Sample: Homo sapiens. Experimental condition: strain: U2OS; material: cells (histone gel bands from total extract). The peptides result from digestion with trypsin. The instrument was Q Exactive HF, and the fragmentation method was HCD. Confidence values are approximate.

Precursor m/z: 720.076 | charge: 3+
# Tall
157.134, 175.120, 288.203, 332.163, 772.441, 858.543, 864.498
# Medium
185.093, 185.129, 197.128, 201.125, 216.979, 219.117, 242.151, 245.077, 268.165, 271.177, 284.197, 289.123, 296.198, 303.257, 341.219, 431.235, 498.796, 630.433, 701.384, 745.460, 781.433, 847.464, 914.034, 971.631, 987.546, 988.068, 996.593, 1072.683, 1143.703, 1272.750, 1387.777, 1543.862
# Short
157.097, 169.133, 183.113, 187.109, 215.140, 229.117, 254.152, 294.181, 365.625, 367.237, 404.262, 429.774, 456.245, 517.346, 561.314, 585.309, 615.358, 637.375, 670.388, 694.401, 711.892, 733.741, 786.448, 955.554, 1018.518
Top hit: AIM[Oxidation]VK[Propionyl]GVDEATIIDILTKR, 90%
Modifications: oxidation on M3 and propionylation on K5 | Elemental formula: C95H168N24O30S | Theoretical neutral mass: 2157.2079 Da | Share of listed intensity explained: 65% | Bonds covered: 15 of 18 | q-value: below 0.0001 | Residues whose order the peaks leave open: A1-I2, G6-V7, T17-K18
Annotation: 157.097 [internal GV], 157.134 [a2], 175.120 [y1], 185.129 [b2], 197.128 [internal TI-18], 201.125 [internal ID-28], 215.140 [internal TI], 229.117 [internal ID], 242.151 [internal K[Propionyl]G], 245.077 [internal DE], 268.165 [b3-64], 284.197 [internal VK[Propionyl]], 332.163 [b3], 341.219 [internal VK[Propionyl]G], 367.237 [b4-64], 404.262 [y3], 429.774 [y7^2+], 431.235 [b4], 456.245 [internal K[Propionyl]GVD], 517.346 [y4], 615.358 [b5], 630.433 [y5], 694.401 [y12^2+], 745.460 [y6], 772.441 [y14^2+], 858.543 [y7], 864.498 [y15^2+], 914.034 [y16^2+], 955.554 [y17-64^2+], 971.631 [y8], 987.546 [y17^2+], 1072.683 [y9], 1143.703 [y10], 1272.750 [y11], 1387.777 [y12], 1543.862 [y14]